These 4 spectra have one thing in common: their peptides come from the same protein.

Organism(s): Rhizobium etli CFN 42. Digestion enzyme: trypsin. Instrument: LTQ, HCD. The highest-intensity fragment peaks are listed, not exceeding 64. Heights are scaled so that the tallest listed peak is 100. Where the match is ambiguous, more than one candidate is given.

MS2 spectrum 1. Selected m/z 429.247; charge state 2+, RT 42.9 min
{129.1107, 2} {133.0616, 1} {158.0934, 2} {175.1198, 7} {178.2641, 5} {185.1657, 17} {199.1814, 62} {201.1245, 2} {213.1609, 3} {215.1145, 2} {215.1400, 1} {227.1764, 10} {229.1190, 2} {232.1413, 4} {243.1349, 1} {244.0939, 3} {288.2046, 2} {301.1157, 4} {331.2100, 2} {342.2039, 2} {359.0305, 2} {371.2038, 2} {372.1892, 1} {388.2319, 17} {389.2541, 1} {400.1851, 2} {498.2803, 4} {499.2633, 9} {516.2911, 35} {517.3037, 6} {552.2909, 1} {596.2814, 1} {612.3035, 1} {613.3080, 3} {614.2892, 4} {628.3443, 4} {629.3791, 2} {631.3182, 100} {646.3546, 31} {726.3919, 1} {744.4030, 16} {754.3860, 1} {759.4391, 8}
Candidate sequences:
1. LIDQGVGR, probability 99%
Ion assignments: y1-NH3 158.09, y1 175.12, a2 199.18, int. ID-CO 201.12, y2-NH3 215.11, b2 227.18, int. ID 229.12, y2 232.14, int. DQ 244.09, int. DQG 301.12, y3 331.21, b3 342.20, y4-NH3 371.20, y4 388.23, int. DQGV 400.19, y5-NH3 499.26, y5 516.29, y6-H2O 613.31, y6-NH3 614.29, y6 631.32, y7-H2O 726.39, y7 744.40

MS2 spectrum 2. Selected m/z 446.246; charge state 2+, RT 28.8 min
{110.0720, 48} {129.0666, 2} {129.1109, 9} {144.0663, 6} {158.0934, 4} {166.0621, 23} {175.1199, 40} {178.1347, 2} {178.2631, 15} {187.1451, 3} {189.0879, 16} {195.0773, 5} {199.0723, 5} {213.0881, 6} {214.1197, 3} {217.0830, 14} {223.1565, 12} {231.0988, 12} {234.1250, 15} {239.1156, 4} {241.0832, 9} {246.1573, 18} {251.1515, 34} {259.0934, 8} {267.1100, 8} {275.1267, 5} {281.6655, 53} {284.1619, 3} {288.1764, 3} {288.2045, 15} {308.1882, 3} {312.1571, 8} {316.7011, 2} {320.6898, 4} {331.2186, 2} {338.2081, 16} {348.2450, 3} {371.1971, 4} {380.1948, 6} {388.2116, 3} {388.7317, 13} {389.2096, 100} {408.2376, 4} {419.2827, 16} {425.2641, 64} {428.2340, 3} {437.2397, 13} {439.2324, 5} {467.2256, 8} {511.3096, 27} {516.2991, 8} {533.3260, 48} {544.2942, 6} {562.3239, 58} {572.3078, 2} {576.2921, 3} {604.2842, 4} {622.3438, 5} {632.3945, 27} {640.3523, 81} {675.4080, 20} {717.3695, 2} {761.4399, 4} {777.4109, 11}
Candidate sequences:
1. DTLHHLR, probability 99%
Ion assignments: Imm-H 110.07, y1-NH3 158.09, y1 175.12, a2 189.09, b2-H2O 199.07, b2 217.08, int. LH-CO 223.16, int. LH 251.15, int. HH 275.13, y4++ 281.67, y2 288.20, b3-H2O 312.16, y5++ 338.21, int. LHH 388.21, y6++ 388.73, y3-NH3 408.24, y3 425.26, parent-H2O++ 437.24, a4 439.23, b4 467.23, y4 562.32, a5 576.29, b5 604.28, y5 675.41, b6 717.37

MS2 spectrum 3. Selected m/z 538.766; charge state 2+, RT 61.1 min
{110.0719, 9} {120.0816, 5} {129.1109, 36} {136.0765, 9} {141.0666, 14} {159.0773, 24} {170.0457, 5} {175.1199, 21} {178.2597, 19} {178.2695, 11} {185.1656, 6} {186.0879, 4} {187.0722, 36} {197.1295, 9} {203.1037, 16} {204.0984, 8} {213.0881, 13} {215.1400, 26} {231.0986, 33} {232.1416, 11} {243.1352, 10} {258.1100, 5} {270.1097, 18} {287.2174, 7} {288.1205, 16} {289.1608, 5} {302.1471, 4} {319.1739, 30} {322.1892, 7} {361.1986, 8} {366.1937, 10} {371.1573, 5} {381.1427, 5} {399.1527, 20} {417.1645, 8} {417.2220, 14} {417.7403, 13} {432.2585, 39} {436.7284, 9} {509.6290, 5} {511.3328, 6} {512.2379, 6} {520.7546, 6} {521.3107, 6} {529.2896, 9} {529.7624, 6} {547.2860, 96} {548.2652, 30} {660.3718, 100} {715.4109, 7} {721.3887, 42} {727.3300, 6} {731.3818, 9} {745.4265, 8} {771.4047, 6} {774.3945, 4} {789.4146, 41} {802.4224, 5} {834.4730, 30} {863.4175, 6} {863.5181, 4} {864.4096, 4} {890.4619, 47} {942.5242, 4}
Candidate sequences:
1. GETEIDISGR, probability 99%
Ion assignments: a2 159.08, y1 175.12, b2 187.07, int. ET-CO 203.10, int. ET-H2O 213.09, int. EI-CO 215.14, int. ET 231.10, y2 232.14, int. EI 243.14, b3-H2O 270.11, b3 288.12, y3-NH3 302.15, y3 319.17, b4-H2O 399.15, b4 417.16, y4 432.26, y8-H2O++ 436.73, b5-H2O 512.24, parent-H2O++ 529.76, y5 547.29, y6 660.37, y7-H2O 771.40, y7 789.41, y8 890.46

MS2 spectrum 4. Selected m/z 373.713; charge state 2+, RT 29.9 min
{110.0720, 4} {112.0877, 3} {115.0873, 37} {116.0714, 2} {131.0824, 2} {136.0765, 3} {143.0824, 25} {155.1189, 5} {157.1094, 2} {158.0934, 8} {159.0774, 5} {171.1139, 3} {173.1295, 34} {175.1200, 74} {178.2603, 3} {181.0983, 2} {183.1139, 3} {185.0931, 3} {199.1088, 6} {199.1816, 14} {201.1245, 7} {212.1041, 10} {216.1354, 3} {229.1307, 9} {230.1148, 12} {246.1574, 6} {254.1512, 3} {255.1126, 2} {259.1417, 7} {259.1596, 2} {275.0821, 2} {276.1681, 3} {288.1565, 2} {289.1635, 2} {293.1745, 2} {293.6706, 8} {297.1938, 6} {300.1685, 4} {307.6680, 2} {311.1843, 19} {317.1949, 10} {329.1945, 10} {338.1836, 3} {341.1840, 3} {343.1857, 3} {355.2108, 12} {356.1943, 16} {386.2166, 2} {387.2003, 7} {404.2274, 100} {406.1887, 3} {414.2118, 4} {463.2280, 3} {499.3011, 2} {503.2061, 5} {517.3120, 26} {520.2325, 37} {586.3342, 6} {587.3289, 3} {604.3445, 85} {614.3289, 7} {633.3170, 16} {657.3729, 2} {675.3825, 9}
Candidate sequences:
1. AASISAAR, probability 99%
Ion assignments: Imm-R-NH3 112.09, a2 115.09, int. AS-CO 131.08, b2 143.08, y1-H2O 157.11, y1-NH3 158.09, int. AS 159.08, int. SI-CO 173.13, y1 175.12, int. SI-H2O 183.11, int. SI 201.12, b3-H2O 212.10, y2-NH3 229.13, b3 230.11, y2 246.16, y5++ 259.16, int. SIS 288.16, y6-H2O++ 293.67, y3-NH3 300.17, y3 317.19, y4-H2O 386.22, y4-NH3 387.20, y4 404.23, y5-H2O 499.30, y5 517.31, y6-H2O 586.33, y6 604.34, y7-H2O 657.37, y7 675.38

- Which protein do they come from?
  Adenine deaminase 1 (ade1, Q2K5M6).

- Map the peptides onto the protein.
  LIDQGVGR (8-15), GETEIDISGR (56-65), AASISAAR (301-308), DTLHHLR (514-520).

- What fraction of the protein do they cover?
  6% coverage, from 33 of 565 residues.